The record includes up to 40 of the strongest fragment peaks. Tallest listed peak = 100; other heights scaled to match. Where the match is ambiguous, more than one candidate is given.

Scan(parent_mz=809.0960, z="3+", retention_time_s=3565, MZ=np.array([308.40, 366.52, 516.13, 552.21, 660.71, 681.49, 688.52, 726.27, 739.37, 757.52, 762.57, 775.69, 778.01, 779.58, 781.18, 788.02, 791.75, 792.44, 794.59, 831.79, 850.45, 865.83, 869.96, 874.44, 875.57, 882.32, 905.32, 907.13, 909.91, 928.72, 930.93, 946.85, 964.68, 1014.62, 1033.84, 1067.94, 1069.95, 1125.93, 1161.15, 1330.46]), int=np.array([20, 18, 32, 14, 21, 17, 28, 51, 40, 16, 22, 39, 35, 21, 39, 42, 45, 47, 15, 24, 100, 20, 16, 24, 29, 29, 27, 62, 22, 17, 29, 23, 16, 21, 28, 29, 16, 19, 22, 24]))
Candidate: IQ[+0.9840]EAGLISGPANTQGIWATDLLR
ID confidence: 0.65
Peak annotations:
y4: 516.13
y6: 688.52
b7: 726.27
y14++: 778.01
y16++: 850.45
y7: 874.44
b18++: 905.32
y17++: 907.13
b21++: 1069.95
b22++: 1125.93

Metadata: The sample analysed here came from Verticillium longisporum. The study compares the secreted proteins (exoproteome) of the vascular plant pathogen Verticillium longisporum grown in different media, including non-plant media, pectin-rich simulated xylem medium and xylem sap extracted from Brassica napus. Pre-grown mycelium was shifted into each medium for four days, and supernatant proteins were analysed by gel-based label-free LC-MS/MS. Sample conditions: strain: Vl43; material: culture supernatant (exoproteome); medium: simulated xylem medium; time: 4 days in test medium after 4 days pre-culture. Cleavage enzyme: trypsin. Acquisition: CID on LTQ Orbitrap Velos. MS2 resolution: low (0.5 m/z tolerance).